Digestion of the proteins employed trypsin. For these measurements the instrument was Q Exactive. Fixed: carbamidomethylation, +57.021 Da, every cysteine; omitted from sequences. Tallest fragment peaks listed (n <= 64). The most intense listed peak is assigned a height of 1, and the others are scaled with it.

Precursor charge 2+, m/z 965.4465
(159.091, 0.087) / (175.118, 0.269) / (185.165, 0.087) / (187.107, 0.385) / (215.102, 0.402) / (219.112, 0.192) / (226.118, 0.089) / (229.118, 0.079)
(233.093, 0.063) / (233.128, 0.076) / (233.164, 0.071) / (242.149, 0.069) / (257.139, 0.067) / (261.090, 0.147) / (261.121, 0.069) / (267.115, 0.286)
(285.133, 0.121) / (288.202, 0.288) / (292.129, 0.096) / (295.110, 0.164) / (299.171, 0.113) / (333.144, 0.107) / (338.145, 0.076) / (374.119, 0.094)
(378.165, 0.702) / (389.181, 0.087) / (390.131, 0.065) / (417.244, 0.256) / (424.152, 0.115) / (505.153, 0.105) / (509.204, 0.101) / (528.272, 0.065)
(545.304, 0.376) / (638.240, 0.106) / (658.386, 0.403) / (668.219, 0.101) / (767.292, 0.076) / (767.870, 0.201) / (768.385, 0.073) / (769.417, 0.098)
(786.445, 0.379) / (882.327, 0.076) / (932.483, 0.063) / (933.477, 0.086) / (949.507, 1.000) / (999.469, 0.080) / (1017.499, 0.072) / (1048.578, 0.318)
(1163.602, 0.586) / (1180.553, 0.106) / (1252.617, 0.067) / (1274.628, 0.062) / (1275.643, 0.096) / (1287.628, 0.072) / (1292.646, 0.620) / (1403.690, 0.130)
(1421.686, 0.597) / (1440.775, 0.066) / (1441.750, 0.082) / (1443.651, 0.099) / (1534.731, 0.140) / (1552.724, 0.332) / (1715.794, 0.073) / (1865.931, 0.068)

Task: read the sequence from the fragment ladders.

A precursor at m/z 965.4465 with charge 2+ means a neutral mass of 1928.878 Da.

From a start of water plus a proton (19.018), the y ions read from the C-terminal end:
y1 175.118: +156.100 = R
y2 288.202: +113.084 = L/I
y3 417.244: +129.042 = E
y4 545.304: +128.060 = Q
y5 658.386: +113.082 = L/I
y6 786.445: +128.059 = Q
y7 949.507: +163.062 = Y
y8 1048.578: +99.071 = V
y9 1163.602: +115.024 = D
y10 1292.646: +129.044 = E
y11 1421.686: +129.040 = E
y12 1552.724: +131.038 = M
y13 1715.794: +163.070 = Y
End of the y ladder to MH+: 214.09 = a gap consistent with D + V

b ladder (N-terminus first), start = proton (1.007):
b2 215.102: +214.095 = a gap consistent with D + V
b3 378.165: +163.063 = Y
b4 509.204: +131.039 = M
b6 767.292: +258.088 = possibly E + E

So far the sequence reads (214.095 Da)YMEEDVYQLQELR, with masses in place of the unread parts. L stands for leucine or isoleucine, which have the same mass.

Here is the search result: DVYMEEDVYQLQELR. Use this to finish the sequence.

Gap 214.095 -> DV (214.095)
Whole peptide: calculated 1928.883 Da, measured 1928.878.

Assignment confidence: high, 99%
Peaks accounted for: 175.118 [y1]; 288.202 [y2]; 417.244 [y3]; 545.304 [y4]; 658.386 [y5]; 786.445 [y6]; 949.507 [y7]; 1048.578 [y8]; 1163.602 [y9]; 1292.646 [y10]; 1421.686 [y11]; 1552.724 [y12]; 1715.794 [y13]; 215.102 [b2]; 378.165 [b3]; 509.204 [b4]; 767.292 [b6]; 528.272 [y4-NH3]; 769.417 [y6-NH3]; 932.483 [y7-NH3]; 1274.628 [y10-H2O]; 187.107 [a2]; 233.093 [ME-CO internal]; 242.149 [QL internal]; 261.090 [ME internal]; 267.115 [YM-CO internal]; 292.129 [YQ internal]; 295.110 [YM internal]; 374.119 [EED internal]; 390.131 [MEE internal]; 424.152 [YME internal]